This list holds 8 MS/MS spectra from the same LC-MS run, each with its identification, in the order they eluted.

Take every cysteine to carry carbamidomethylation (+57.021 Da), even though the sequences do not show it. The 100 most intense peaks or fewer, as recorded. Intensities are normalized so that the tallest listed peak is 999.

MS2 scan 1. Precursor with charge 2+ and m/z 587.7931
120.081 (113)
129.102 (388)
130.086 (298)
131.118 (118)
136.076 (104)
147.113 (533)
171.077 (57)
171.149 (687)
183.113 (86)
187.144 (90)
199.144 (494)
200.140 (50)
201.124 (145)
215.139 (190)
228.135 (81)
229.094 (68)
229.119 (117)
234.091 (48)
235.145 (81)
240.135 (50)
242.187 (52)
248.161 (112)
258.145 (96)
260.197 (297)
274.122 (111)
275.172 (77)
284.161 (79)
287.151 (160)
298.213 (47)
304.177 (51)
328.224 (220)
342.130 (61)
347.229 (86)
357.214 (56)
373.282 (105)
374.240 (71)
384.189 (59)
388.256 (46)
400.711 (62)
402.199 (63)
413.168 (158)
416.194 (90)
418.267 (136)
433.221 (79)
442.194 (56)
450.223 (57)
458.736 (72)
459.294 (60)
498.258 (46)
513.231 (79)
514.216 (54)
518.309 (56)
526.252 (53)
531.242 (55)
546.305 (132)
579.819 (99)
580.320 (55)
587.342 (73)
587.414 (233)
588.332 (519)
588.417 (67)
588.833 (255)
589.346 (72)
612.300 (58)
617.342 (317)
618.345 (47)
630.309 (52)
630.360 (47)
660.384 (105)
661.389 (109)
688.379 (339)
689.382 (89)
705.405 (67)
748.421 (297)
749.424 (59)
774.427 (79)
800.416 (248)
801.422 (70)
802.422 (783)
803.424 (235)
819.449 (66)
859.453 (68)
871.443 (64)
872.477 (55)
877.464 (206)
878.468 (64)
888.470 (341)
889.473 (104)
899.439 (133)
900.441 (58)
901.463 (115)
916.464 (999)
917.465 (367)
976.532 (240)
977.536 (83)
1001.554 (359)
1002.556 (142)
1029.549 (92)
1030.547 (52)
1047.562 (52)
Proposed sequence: ICTPDEAIQK, probability 90%
What each peak is:
- y1, 147.113
- y2, 275.172
- y3, 388.256
- y4, 459.294
- y7, 800.416
- y7²⁺, 400.711
- y8, 901.463
- b2, 274.122
- y1-H2O, 129.102
- y1-NH3, 130.086
- y2-NH3, 258.145
- y7 isotope, 801.422
Further peaks fit a co-eluting peptide: FREIAANNLK, charge 2, m/z 588.33; its peaks: y2 260.197, b2 304.177, y3 374.240, b3 433.221, b4 546.305, b5 617.342, y6 630.360, b6 688.379, b7 802.422, b8 916.464, b9 1029.549

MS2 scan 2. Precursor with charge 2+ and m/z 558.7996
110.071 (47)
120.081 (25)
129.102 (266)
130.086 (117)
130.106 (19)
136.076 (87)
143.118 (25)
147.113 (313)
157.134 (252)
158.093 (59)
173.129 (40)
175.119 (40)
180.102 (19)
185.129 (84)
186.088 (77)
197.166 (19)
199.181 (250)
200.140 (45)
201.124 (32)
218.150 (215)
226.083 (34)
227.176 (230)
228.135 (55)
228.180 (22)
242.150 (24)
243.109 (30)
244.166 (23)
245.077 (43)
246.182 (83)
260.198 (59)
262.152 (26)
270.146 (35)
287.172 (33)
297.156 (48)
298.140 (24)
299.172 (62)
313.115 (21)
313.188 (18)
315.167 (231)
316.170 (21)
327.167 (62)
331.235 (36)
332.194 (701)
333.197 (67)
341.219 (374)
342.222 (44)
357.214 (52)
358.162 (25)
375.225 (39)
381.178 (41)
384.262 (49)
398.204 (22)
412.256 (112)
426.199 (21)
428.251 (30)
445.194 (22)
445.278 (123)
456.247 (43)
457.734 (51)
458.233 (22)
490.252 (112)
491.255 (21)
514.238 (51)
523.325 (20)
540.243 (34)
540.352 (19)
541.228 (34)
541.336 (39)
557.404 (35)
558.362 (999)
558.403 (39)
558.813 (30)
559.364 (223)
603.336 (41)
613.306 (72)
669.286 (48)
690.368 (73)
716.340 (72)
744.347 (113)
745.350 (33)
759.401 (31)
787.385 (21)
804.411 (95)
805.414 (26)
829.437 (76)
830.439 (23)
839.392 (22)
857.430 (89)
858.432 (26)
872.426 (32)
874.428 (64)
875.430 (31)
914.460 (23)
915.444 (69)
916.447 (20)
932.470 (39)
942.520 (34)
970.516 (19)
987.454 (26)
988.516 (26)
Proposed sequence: ALQNSIDEVK, probability 99%
What each peak is:
- y1, 147.113
- y2, 246.182
- y3, 375.225
- y4, 490.252
- y5, 603.336
- y6, 690.368
- y7, 804.411
- y8, 932.470
- b2, 185.129
- b3, 313.188
- y1-H2O, 129.102
- y1-NH3, 130.086
- y3-H2O, 357.214
- y7-NH3, 787.385
- y8-H2O, 914.460
- y8-NH3, 915.444
- y8-H2O²⁺, 457.734
- a2, 157.134
- int(NSI-H2O), 297.156
- int(NSI), 315.167
- int(IDE), 358.162
- int(SIDE), 445.194
- y1-H2O isotope, 130.106
- int(NSI) isotope, 316.170
- y8-H2O²⁺ isotope, 458.233
- y4 isotope, 491.255
- y7 isotope, 805.414
- y8-NH3 isotope, 916.447

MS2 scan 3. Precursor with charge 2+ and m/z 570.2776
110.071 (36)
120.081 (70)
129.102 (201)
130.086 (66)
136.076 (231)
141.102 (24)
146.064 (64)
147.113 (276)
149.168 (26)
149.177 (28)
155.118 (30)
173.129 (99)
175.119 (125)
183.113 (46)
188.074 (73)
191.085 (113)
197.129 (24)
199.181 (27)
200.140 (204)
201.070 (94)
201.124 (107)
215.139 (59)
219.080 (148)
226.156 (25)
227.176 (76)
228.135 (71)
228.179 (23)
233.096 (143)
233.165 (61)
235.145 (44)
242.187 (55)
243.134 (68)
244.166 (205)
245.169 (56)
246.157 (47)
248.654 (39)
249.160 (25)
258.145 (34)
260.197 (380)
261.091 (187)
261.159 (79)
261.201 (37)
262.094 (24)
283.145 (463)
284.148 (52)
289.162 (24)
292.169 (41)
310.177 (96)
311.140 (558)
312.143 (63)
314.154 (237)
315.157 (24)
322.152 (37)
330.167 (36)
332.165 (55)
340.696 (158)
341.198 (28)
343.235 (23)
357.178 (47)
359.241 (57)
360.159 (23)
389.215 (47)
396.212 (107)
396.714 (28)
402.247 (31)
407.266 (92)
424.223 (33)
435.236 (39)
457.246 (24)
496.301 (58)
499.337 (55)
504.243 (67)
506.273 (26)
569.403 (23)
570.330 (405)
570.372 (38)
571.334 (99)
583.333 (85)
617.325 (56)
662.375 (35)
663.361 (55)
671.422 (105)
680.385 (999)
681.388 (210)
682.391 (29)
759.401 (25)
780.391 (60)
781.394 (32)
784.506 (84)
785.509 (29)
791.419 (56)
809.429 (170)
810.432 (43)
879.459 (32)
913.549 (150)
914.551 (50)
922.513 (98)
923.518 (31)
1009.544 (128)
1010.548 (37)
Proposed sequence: MEVYIDNQK, probability 90%
What each peak is:
- y1, 147.113
- y3, 389.215
- y4, 504.243
- y5, 617.325
- y6, 780.391
- y7, 879.459
- b2, 261.091
- b3, 360.159
- y1-H2O, 129.102
- y1-NH3, 130.086
- y2-NH3, 258.145
- a2, 233.096
- a3, 332.165
- Y immonium, 136.076
- b2 isotope, 262.094
- y6 isotope, 781.394

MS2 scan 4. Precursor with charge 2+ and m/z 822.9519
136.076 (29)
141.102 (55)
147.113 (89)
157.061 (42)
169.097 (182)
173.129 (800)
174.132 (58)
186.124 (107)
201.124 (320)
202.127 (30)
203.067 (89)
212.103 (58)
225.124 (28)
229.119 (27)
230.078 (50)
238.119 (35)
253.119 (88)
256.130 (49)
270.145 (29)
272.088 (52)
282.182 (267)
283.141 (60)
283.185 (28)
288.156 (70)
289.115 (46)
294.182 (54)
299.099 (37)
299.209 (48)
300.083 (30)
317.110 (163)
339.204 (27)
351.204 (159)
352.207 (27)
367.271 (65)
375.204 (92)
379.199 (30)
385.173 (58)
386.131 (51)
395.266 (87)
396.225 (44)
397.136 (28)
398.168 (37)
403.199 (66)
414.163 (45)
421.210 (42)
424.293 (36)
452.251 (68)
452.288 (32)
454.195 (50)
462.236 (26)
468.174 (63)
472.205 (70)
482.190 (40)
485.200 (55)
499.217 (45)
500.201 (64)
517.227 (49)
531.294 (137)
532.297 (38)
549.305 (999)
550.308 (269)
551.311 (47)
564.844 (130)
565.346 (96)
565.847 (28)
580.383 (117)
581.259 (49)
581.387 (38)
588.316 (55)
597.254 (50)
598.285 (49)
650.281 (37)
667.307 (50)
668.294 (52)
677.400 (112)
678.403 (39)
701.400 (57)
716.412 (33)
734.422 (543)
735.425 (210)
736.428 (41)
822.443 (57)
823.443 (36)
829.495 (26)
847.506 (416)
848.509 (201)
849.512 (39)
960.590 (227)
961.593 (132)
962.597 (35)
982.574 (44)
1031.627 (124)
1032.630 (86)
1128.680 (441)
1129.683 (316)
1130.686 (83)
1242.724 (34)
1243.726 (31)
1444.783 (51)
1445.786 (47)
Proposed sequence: SISDNPALLGKPTGFK, probability 99%
What each peak is:
- y1, 147.113
- y2, 294.182
- y3, 351.204
- y4, 452.251
- y5, 549.305
- y6, 677.400
- y7, 734.422
- y8, 847.506
- y9, 960.590
- y10, 1031.627
- y11, 1128.680
- y11²⁺, 564.844
- y12, 1242.724
- y14, 1444.783
- b2, 201.124
- b3, 288.156
- b5, 517.227
- y5-H2O, 531.294
- y7-H2O, 716.412
- y8-H2O, 829.495
- b3-H2O, 270.145
- b4-H2O, 385.173
- b5-H2O, 499.217
- b5-NH3, 500.201
- b6-NH3, 597.254
- b7-H2O, 667.307
- b7-NH3, 668.294
- a2, 173.129
- int(PA-CO), 141.102
- int(PA), 169.097
- int(GK), 186.124
- int(SD), 203.067
- int(NP), 212.103
- int(DN), 230.078
- int(PTG-H2O), 238.119
- int(PTG), 256.130
- int(PAL), 282.182
- int(NPA), 283.141
- int(SDN-H2O), 299.099
- int(LGK), 299.209
- int(SDN), 317.110
- int(PALL), 395.266
- int(NPAL), 396.225
- int(DNPA), 398.168
- int(PTGF), 403.199
- int(SDNP), 414.163
- int(PALLG), 452.288
- int(PALLGK), 580.383
- a2 isotope, 174.132
- b2 isotope, 202.127
- int(PAL) isotope, 283.185
- y3 isotope, 352.207
- y5-H2O isotope, 532.297
- y5 isotope, 550.308
- y5 2nd isotope, 551.311
- y11²⁺ isotope, 565.346
- y11²⁺ 2nd isotope, 565.847
- int(PALLGK) isotope, 581.387
- y6 isotope, 678.403
- y7 isotope, 735.425
- y7 2nd isotope, 736.428
- y8 isotope, 848.509
- y8 2nd isotope, 849.512
- y9 isotope, 961.593
- y9 2nd isotope, 962.597
- y10 isotope, 1032.630
- y11 isotope, 1129.683
- y11 2nd isotope, 1130.686
- y12 isotope, 1243.726
- y14 isotope, 1445.786

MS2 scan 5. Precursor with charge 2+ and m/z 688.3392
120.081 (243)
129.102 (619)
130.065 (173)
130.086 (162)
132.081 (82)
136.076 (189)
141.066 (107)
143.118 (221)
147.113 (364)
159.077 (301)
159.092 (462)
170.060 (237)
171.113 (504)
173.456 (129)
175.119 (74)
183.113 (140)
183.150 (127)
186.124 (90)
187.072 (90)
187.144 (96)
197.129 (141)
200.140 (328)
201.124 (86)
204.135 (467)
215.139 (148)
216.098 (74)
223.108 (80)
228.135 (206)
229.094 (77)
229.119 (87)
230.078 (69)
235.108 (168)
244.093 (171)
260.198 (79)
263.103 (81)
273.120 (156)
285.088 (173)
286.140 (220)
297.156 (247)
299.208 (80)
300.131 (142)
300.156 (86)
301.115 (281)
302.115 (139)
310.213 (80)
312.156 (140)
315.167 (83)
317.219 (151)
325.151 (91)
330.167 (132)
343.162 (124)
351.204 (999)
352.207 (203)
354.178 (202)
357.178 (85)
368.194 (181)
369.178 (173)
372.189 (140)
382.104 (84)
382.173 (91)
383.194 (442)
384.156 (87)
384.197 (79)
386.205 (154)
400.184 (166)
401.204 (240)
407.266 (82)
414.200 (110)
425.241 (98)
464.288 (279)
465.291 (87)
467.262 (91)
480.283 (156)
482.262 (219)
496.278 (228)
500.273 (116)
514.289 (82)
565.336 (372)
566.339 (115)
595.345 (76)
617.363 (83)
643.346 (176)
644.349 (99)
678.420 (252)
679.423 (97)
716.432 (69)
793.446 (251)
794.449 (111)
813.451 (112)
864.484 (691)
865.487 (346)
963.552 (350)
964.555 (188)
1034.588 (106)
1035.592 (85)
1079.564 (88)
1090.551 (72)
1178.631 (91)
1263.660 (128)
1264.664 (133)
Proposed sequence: WDNFGIYYGIK, probability 90%
What each peak is:
- y1, 147.113
- y2, 260.198
- y3, 317.219
- y4, 480.283
- y5, 643.346
- y7, 813.451
- y1-H2O, 129.102
- y1-NH3, 130.086
- y3-H2O, 299.208
- F immonium, 120.081
- Y immonium, 136.076
- W immonium, 159.092
- y5 isotope, 644.349

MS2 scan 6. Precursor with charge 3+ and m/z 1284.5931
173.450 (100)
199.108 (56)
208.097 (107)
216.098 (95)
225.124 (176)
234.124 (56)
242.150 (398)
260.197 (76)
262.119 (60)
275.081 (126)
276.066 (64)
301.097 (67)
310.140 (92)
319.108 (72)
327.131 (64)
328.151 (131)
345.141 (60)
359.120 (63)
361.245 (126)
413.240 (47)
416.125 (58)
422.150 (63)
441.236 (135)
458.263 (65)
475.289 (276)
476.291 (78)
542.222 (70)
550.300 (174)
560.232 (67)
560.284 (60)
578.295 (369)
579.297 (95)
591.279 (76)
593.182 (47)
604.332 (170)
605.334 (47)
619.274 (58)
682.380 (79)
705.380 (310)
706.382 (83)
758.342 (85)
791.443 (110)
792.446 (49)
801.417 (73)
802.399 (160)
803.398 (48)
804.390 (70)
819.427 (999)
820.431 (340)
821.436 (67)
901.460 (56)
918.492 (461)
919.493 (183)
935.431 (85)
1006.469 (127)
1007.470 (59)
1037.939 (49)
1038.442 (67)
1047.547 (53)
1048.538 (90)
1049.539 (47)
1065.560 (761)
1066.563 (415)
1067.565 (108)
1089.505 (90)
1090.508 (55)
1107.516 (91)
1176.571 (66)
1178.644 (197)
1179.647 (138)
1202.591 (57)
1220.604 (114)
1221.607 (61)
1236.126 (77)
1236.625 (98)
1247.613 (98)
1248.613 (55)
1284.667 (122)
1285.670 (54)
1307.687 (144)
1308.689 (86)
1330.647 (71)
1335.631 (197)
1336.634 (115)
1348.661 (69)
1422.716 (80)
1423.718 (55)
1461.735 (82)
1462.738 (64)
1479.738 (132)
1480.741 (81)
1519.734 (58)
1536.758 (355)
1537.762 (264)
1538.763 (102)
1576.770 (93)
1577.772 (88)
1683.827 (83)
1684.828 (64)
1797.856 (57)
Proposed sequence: LQPTELHPEMATLDCGTCNFGGDEIFVNTENTIK, probability 99%
What each peak is:
- y2, 260.197
- y3, 361.245
- y4, 475.289
- y5, 604.332
- y6, 705.380
- y8, 918.492
- y9, 1065.560
- y10, 1178.644
- y11, 1307.687
- y12, 1422.716
- y13, 1479.738
- y14, 1536.758
- y15, 1683.827
- y16, 1797.856
- b2, 242.150
- b6, 682.380
- b10, 1176.571
- b11, 1247.613
- b12, 1348.661
- b13, 1461.735
- b14, 1576.770
- y4-NH3, 458.263
- y8-NH3, 901.460
- y9-H2O, 1047.547
- y9-NH3, 1048.538
- y14-NH3, 1519.734
- b2-NH3, 225.124
- b12-H2O, 1330.647
- int(PT), 199.108
- int(NT), 216.098
- int(NF-CO), 234.124
- int(NF), 262.119
- int(CN), 275.081
- int(DC), 276.066
- int(CGT-H2O), 301.097
- int(PTE-H2O), 310.140
- int(CGT), 319.108
- int(NTE-H2O), 327.131
- int(PTE), 328.151
- int(NTE), 345.141
- int(GGDE), 359.120
- int(CNF), 422.150
- int(PTEL), 441.236
- int(PTELH), 578.295
- y4 isotope, 476.291
- int(PTELH) isotope, 579.297
- y5 isotope, 605.334
- y6 isotope, 706.382
- y8 isotope, 919.493
- y9-NH3 isotope, 1049.539
- y9 isotope, 1066.563
- y9 2nd isotope, 1067.565
- y10 isotope, 1179.647
- b11 isotope, 1248.613
- y11 isotope, 1308.689
- y12 isotope, 1423.718
- b13 isotope, 1462.738
- y13 isotope, 1480.741
- y14 isotope, 1537.762
- y14 2nd isotope, 1538.763
- b14 isotope, 1577.772
- y15 isotope, 1684.828

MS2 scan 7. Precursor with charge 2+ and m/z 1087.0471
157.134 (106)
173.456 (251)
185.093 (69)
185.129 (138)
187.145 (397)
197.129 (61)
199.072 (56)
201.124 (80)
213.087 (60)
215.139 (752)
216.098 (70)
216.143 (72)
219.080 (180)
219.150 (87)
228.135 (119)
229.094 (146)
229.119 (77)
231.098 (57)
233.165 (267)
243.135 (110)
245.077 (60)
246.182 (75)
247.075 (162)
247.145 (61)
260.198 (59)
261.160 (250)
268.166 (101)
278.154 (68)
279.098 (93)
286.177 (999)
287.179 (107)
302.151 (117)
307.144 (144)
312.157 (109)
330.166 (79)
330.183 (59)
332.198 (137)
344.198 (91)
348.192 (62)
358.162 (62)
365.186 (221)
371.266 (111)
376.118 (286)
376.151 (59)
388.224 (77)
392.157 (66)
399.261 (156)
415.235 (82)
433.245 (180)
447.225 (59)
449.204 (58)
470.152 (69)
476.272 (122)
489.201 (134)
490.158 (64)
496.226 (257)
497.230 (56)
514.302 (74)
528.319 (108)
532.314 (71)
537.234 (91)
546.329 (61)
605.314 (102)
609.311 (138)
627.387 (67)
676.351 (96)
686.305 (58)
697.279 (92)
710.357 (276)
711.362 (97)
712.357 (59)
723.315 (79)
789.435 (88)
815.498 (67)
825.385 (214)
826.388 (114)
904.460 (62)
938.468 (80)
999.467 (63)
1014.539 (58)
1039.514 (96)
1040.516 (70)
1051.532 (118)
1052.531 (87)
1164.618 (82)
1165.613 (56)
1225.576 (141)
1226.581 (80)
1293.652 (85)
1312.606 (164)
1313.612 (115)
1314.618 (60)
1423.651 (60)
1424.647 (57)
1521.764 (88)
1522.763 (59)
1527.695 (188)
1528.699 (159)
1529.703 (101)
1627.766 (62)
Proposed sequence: FLNNYDLEIFDLAETEVK, probability 90%
What each peak is:
- y2, 246.182
- y4, 476.272
- y5, 605.314
- y6, 676.351
- y7, 789.435
- y8, 904.460
- y9, 1051.532
- y10, 1164.618
- y11, 1293.652
- y13, 1521.764
- b2, 261.160
- a2, 233.165
- y9 isotope, 1052.531
- y10 isotope, 1165.613
- y13 isotope, 1522.763
Further peaks fit a co-eluting peptide: TLAIFVSQSGETIDTLMSMK, charge 2, m/z 1086.55; its peaks: b2 215.139, y2 278.154, b3 286.177, y3 365.186, b4 399.261, y4 496.226, b5 546.329, y5 609.311, y6 710.357, y7 825.385, y8 938.468, y9 1039.514, y11 1225.576, y12 1312.606, y14 1527.695

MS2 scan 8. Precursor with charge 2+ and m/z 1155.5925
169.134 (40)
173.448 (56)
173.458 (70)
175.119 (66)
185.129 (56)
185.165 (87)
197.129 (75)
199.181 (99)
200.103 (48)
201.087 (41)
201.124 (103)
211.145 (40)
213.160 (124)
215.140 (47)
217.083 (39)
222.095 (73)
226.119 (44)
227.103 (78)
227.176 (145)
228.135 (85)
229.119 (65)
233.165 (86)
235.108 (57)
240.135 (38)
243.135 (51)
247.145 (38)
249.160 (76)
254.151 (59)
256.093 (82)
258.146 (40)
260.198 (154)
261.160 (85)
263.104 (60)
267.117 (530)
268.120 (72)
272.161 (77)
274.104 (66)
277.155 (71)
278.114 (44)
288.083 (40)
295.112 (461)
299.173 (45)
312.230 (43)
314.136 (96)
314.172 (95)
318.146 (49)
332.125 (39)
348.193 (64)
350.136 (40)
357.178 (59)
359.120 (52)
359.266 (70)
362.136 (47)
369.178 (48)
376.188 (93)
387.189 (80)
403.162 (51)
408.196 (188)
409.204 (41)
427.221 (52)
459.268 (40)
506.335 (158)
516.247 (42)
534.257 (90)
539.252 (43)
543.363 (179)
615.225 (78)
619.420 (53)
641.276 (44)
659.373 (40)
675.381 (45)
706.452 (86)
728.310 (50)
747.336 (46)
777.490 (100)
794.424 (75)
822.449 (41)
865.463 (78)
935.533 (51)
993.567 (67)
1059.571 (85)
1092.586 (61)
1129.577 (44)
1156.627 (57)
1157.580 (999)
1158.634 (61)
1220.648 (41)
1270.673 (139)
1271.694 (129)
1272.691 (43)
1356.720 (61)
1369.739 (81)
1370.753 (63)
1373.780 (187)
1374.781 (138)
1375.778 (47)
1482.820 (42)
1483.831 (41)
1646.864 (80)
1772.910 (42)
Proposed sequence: MYLFDSALVNYTDASLFVLK, probability 99%
What each peak is:
- y2, 260.198
- y3, 359.266
- y4, 506.335
- y5, 619.420
- y6, 706.452
- y7, 777.490
- y9, 993.567
- y11, 1270.673
- y12, 1369.739
- y13, 1482.820
- b2, 295.112
- b3, 408.196
- a2, 267.117
- int(SAL-H2O), 254.151
- int(DSA-H2O), 256.093
- int(SAL), 272.161
- int(DSA), 274.104
- int(FDS-H2O), 332.125
- int(SLF), 348.193
- int(FDS), 350.136
- int(LFD), 376.188
- int(DSAL), 387.189
- int(YLFD), 539.252
- a2 isotope, 268.120
- y12 isotope, 1370.753
- y13 isotope, 1483.831

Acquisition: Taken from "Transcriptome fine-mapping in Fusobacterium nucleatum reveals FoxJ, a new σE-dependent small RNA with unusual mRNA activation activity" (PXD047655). Organism: Fusobacterium nucleatum subsp. nucleatum ATCC 23726. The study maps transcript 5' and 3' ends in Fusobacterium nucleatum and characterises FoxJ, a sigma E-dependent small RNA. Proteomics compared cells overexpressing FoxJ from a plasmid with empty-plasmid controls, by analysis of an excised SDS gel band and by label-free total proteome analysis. Conditions of this sample: strain: ATCC 23726; material: cells; genome: NZ_CP028109.1. Digested with trypsin. For these measurements the instrument was Orbitrap Fusion and fragmentation was done by HCD.